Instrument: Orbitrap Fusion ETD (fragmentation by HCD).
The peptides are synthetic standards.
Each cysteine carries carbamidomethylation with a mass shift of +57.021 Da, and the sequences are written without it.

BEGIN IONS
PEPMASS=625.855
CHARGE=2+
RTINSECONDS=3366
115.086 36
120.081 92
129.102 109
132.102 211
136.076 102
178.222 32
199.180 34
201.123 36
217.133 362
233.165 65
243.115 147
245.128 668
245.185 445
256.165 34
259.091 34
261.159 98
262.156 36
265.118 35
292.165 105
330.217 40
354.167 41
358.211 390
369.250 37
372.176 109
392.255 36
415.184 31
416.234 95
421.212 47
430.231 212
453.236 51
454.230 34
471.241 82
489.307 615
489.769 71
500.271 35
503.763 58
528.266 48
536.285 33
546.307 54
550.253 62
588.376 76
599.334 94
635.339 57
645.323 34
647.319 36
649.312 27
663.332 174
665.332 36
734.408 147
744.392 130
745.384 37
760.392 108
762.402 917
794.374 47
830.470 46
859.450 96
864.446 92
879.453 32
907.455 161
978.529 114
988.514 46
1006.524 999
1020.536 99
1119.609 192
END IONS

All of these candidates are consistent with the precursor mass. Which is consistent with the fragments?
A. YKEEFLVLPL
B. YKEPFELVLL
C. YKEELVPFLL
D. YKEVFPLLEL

The answer is C, YKEELVPFLL.

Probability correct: 0.99
Interpreted peaks: b8 (1006.524) | b6 (762.402) | int. PF (245.128) | y4 (489.307) | y2 (245.185) | int. PFL (358.211) | int. PF-CO (217.133) | b7++ (430.231) | y1 (132.102) | b9 (1119.609) | b5 (663.332) | a6 (734.408) | b6-H2O (744.392) | a8 (978.529) | int. EEL (372.176) | b2 (292.165) | immonium Y (136.076) | int. FL (261.159) | b7 (859.450) | immonium F (120.081) | int. EELV (471.241) | y5 (588.376) | int. FL-CO (233.165) | b4 (550.253) | b8++ (503.763) | a5 (635.339) | b3 (421.212) | b8-H2O (988.514) | int. EEL-H2O (354.167) | b6-NH3 (745.384) | y3 (392.255) | int. KEEL (500.271) | b5-H2O (645.323) | int. EE (259.091)